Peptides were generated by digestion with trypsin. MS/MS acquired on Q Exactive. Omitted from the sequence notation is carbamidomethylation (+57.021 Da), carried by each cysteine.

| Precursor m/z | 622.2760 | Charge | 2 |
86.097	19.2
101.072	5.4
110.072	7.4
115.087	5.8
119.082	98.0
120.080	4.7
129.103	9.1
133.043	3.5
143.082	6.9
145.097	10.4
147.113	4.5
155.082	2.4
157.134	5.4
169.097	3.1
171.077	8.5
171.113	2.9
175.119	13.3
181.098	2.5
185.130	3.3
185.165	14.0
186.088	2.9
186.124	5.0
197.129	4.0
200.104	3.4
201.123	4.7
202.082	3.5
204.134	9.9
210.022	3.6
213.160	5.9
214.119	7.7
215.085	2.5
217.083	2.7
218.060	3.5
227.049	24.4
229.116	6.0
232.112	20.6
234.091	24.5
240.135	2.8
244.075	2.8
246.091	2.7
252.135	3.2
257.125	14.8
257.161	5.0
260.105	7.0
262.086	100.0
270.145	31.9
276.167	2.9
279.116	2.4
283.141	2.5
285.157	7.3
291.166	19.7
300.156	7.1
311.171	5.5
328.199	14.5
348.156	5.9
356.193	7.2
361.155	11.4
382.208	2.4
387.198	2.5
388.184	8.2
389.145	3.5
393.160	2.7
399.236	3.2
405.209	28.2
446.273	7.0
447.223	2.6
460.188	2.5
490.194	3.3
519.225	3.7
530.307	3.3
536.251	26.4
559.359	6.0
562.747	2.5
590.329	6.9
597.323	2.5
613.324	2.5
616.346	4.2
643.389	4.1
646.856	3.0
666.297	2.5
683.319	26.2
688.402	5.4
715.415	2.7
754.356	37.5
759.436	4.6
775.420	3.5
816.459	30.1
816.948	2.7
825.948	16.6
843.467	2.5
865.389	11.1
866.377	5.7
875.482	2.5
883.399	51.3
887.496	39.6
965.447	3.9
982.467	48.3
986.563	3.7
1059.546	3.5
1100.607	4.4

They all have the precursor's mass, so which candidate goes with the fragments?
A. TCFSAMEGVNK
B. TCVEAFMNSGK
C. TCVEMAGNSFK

The answer is B. Ion types: b and y; matched: 3 for A, 12 for B and 7 for C.

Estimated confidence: almost certain
Annotation: 147.113 is y1+ | 204.134 is y2+ | 291.166 is y3+ | 405.209 is y4+ | 536.251 is y5+ | 683.319 is y6+ | 754.356 is y7+ | 883.399 is y8+ | 982.467 is y9+ | 262.086 is b2+ | 361.155 is b3+ | 490.194 is b4+ | 129.103 is y1-H2O+ | 186.124 is y2-H2O+ | 387.198 is y4-H2O+ | 388.184 is y4-NH3+ | 519.225 is y5-NH3+ | 666.297 is y6-NH3+ | 865.389 is y8-H2O+ | 866.377 is y8-NH3+ | 965.447 is y9-NH3+ | 562.747 is y10-H2O++ | 244.075 is b2-H2O+ | 234.091 is a2+ | 201.123 is internal VE-CO | 202.082 is internal NS | 229.116 is internal VE | 232.112 is internal CV-CO | 246.091 is internal MN | 260.105 is internal CV | 279.116 is internal FM | 300.156 is internal VEA | 348.156 is internal EAF | 393.160 is internal FMN | 447.223 is internal VEAF | 460.188 is internal CVEA | 120.080 is imm(F) | 133.043 is imm(C(cam))